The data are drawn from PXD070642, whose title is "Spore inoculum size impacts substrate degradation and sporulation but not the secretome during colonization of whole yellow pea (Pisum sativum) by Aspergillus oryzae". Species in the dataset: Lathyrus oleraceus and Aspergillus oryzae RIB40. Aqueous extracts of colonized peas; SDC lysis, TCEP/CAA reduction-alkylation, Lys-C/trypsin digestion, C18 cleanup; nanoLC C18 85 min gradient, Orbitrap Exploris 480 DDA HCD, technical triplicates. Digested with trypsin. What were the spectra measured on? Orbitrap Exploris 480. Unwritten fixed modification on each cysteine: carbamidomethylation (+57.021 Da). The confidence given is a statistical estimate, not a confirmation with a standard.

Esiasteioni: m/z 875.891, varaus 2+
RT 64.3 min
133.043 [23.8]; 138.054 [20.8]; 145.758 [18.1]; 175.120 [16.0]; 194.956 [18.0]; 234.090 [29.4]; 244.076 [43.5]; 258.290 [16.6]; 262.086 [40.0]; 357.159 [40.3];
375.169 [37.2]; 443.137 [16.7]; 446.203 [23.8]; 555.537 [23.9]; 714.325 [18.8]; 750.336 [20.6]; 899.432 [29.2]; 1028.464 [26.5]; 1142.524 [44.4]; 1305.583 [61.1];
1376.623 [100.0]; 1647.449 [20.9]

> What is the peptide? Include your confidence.
* CTIAYNEYEAVFN[Deamidated]R [0.90]

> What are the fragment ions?
y11 (1376.623); y10 (1305.583); y9 (1142.524); b2-H2O (244.076); b3-H2O (357.159); b2 (262.086); b3 (375.169); a2 (234.090); y7 (899.432); y8 (1028.464); a1 (133.043); b4 (446.203); y1 (175.120)

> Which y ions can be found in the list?
y1, y7, y8, y9, y10 and y11.

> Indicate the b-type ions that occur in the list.
b2, b3 and b4.